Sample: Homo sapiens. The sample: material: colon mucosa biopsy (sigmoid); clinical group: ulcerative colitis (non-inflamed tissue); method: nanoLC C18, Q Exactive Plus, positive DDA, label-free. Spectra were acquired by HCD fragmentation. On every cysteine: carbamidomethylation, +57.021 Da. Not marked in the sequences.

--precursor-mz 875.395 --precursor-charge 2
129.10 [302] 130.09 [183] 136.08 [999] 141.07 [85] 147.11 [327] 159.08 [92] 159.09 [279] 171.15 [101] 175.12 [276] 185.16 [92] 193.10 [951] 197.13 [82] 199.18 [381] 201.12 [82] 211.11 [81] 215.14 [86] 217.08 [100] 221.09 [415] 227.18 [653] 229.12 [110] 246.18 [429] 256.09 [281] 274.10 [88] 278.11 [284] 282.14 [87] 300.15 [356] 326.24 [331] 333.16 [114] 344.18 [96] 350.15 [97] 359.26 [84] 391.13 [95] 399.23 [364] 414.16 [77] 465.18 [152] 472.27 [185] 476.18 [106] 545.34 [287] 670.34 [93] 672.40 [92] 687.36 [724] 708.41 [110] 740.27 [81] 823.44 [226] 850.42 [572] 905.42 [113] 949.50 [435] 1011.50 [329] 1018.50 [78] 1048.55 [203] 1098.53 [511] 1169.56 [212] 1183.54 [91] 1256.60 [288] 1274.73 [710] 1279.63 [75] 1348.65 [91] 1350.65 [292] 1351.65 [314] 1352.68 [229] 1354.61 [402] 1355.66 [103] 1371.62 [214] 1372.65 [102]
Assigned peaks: y1 at 147.11, y2 at 246.18, y3 at 359.26, y4 at 545.34, y5 at 708.41, y6 at 823.44, y8 at 1011.50, y9 at 1098.53, y10 at 1169.56, y11 at 1256.60, y12 at 1371.62, b2 at 221.09, b3 at 278.11, y1-H2O at 129.10, y1-NH3 at 130.09, y12-NH3 at 1354.61, b5-H2O at 476.18, a2 at 193.10, int GT-H2O at 141.07, int GT at 159.08, int TD at 217.08, int GTD-H2O at 256.09, int GTD at 274.10, int YW at 350.15, int SGMD at 391.13, int DYW at 465.18, imm. Y at 136.08, imm. W at 159.09
Peptide: GYGTDSASGMDYWIVK
Chance of being right: 0.99
Modifications: none | Share of listed intensity explained: 50% | Cleavages seen: 13 of 15 | Protein: Dipeptidyl peptidase 1 (CTSC, P53634) | Protein positions: 411-426 | Organism: Homo sapiens | Neutral mass: 1748.775 Da | Stretches of unproven order: G1-Y2, G9-M10